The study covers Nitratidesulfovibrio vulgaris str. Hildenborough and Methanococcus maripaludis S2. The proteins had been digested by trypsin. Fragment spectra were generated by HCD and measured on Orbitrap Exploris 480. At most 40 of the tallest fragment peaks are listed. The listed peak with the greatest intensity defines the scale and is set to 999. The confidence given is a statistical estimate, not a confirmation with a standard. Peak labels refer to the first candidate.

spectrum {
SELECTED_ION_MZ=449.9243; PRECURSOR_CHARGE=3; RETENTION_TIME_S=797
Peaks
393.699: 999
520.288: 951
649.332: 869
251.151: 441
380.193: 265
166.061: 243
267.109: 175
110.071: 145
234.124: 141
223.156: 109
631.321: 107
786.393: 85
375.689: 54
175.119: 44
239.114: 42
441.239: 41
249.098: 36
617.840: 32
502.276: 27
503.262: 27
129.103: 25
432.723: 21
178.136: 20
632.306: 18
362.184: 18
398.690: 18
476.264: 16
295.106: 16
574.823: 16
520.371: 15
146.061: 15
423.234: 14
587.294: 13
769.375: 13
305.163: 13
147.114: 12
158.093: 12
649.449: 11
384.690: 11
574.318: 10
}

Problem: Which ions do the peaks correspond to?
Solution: y1 at 147.114 | y4 at 520.288 | y9²⁺ at 574.318 | y10²⁺ at 617.840 | b5 at 587.294 | y1-H2O at 129.103 | y4-H2O at 502.276 | y4-NH3 at 503.262 | b4-NH3 at 441.239

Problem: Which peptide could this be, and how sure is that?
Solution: LSKEEKLMIEK, highly likely; alternatively LSKEEKIMIEK, less likely
These differ only by I and L, which have the same mass.

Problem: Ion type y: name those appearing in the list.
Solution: y1, y4, y9 and y10.

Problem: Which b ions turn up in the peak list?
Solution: b5.

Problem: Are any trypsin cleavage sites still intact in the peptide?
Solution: The sequence shows 2: after K3 and K6.